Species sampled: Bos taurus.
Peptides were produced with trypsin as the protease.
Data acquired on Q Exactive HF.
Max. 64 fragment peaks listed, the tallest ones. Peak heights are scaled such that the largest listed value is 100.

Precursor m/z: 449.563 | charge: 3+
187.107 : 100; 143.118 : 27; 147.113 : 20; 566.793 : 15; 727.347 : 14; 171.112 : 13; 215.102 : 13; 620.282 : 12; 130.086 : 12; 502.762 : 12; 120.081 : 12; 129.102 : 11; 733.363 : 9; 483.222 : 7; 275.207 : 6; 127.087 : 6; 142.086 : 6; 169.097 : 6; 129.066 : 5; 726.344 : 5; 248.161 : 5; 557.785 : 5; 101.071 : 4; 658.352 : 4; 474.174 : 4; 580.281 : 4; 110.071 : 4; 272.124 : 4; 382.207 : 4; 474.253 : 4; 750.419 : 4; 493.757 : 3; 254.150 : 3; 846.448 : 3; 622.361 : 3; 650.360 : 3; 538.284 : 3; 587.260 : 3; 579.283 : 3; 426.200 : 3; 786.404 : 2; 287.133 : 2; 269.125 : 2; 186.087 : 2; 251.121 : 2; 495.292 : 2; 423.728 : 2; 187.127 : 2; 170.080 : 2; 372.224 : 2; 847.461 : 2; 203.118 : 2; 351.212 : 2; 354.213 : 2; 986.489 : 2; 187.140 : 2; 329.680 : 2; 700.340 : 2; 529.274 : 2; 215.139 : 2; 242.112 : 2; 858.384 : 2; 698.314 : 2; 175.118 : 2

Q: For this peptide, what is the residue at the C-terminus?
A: Residue: lysine (K).

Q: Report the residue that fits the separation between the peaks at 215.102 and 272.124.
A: The spacing comes out at 57.022. That corresponds to glycine (G), residue mass 57.021.

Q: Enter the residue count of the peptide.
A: 13 residues long.

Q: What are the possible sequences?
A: DVGAGTLLHGC(triox)KK, probability 0.90

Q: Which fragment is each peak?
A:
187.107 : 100 [a(2)]; 143.118 : 27 [none]; 147.113 : 20 [y(1)]; 566.793 : 15 [y(11)^2+]; 727.347 : 14 [none]; 171.112 : 13 [none]; 215.102 : 13 [b(2)]; 620.282 : 12 [y(5)]; 130.086 : 12 [y(1)-NH3]; 502.762 : 12 [y(9)^2+]; 120.081 : 12 [none]; 129.102 : 11 [y(1)-H2O]; 733.363 : 9 [y(6)]; 483.222 : 7 [y(4)]; 275.207 : 6 [y(2)]; 127.087 : 6 [none]; 142.086 : 6 [none]; 169.097 : 6 [none]; 129.066 : 5 [int GA]; 726.344 : 5 [none]; 248.161 : 5 [none]; 557.785 : 5 [y(11)-H2O^2+]; 101.071 : 4 [int GA-CO]; 658.352 : 4 [none]; 474.174 : 4 [int HGC(triox)K]; 580.281 : 4 [none]; 110.071 : 4 [Imm-H]; 272.124 : 4 [b(3)]; 382.207 : 4 [none]; 474.253 : 4 [y(8)^2+]; 750.419 : 4 [none]; 493.757 : 3 [y(9)-H2O^2+]; 254.150 : 3 [none]; 846.448 : 3 [y(7)]; 622.361 : 3 [none]; 650.360 : 3 [none]; 538.284 : 3 [y(10)^2+]; 587.260 : 3 [none]; 579.283 : 3 [none]; 426.200 : 3 [y(3)]; 786.404 : 2 [none]; 287.133 : 2 [int GAGT]; 269.125 : 2 [none]; 186.087 : 2 [int GAG]; 251.121 : 2 [none]; 495.292 : 2 [none]; 423.728 : 2 [y(7)^2+]; 187.127 : 2 [none]; 170.080 : 2 [none]; 372.224 : 2 [none]; 847.461 : 2 [none]; 203.118 : 2 [none]; 351.212 : 2 [none]; 354.213 : 2 [none]; 986.489 : 2 [none]; 187.140 : 2 [none]; 329.680 : 2 [none]; 700.340 : 2 [none]; 529.274 : 2 [y(10)-H2O^2+]; 215.139 : 2 [int TL]; 242.112 : 2 [y(4)^2+]; 858.384 : 2 [none]; 698.314 : 2 [none]; 175.118 : 2 [none]